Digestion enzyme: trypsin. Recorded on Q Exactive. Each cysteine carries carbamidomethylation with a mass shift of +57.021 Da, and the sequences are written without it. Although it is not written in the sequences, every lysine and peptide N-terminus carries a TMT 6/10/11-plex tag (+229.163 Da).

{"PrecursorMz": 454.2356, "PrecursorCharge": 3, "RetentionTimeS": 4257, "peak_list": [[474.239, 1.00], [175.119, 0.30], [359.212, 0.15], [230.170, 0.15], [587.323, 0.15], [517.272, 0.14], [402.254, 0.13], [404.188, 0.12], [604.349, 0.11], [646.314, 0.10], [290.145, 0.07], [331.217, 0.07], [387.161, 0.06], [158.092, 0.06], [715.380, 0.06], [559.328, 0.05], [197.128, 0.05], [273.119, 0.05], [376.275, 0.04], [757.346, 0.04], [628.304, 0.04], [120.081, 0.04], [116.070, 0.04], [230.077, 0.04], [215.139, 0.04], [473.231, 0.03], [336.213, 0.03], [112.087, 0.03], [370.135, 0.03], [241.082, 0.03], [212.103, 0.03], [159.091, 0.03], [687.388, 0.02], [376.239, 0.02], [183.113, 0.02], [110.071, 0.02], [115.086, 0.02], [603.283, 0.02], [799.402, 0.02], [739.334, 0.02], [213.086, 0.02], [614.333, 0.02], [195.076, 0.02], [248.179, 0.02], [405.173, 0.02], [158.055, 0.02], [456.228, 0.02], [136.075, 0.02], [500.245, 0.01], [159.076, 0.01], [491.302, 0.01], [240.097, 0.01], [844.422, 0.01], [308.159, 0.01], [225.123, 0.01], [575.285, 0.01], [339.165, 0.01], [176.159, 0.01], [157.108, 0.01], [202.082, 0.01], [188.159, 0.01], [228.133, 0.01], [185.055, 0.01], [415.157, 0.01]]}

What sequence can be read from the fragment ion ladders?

The precursor ion at m/z 454.2356 carries charge 3+, so its neutral mass is 1359.685 Da.

Beginning at water plus a proton (19.018), read the y ions from the C-terminus:
y1 175.119: +156.101 = R
y2 290.145: +115.026 = D
y3 404.188: +114.043 = N
y4 517.272: +113.084 = L/I
y5 646.314: +129.042 = E
The gap from the last y ion to the whole peptide (MH+) is 714.38, which corresponds to a gap, left open

b fragments, read from the N-terminus, starting with one proton (1.007):
b1 359.212: +358.205 = E with the terminal +229.16
b2 474.239: +115.027 = D
b3 587.323: +113.084 = L/I
b4 715.380: +128.057 = Q
b5 844.422: +129.042 = E

Match: EDLQELNDR, calculated mass 1359.683 Da. The mass differences alone cannot distinguish L from I.

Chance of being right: 99%
Interpreted peaks: Imm-R-NH3 (112.087) | y1-H2O (157.108) | y1-NH3 (158.092) | y1 (175.119) | int. ND-CO (202.082) | int. LN (228.133) | int. ND (230.077) | whole tag (230.170) | y2-NH3 (273.119) | y2 (290.145) | a1 (331.217) | b1 (359.212) | y3-NH3 (387.161) | y3 (404.188) | b2-H2O (456.228) | b2 (474.239) | y4-NH3 (500.245) | y4 (517.272) | a3 (559.328) | b3 (587.323) | y5-H2O (628.304) | y5 (646.314) | a4 (687.388) | b4 (715.380) | y6-NH3 (757.346) | b5 (844.422)